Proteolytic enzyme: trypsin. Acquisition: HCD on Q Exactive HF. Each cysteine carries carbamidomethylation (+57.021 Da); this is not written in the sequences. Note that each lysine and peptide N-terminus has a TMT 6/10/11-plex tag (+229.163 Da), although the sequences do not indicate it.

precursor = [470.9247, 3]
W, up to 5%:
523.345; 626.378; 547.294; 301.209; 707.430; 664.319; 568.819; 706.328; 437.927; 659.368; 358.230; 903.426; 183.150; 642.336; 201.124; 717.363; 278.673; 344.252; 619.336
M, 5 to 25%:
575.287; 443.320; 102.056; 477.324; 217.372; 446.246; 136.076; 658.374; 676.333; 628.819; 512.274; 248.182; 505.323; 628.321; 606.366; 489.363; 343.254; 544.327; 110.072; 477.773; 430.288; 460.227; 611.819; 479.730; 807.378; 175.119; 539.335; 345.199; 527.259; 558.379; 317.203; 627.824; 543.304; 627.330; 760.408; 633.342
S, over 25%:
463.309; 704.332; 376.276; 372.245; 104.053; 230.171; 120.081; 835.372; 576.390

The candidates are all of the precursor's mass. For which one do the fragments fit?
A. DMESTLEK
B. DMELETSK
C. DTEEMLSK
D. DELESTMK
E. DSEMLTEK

C
Matches among the b and y ions: 3 for A, 3 for B, 9 for C, 2 for D and 4 for E.

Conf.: confident, 99%
Peak identities: y2 (463.309), b4 (704.332), y1 (376.276), imm. M (104.053), whole tag (230.171), b5 (835.372), y3 (576.390), b3 (575.287), imm. E (102.056), b2 (446.246), a4 (676.333), a5 (807.378), b1 (345.199), y3-H2O (558.379), a1 (317.203), a3 (547.294), y4 (707.430), LS internal (201.124)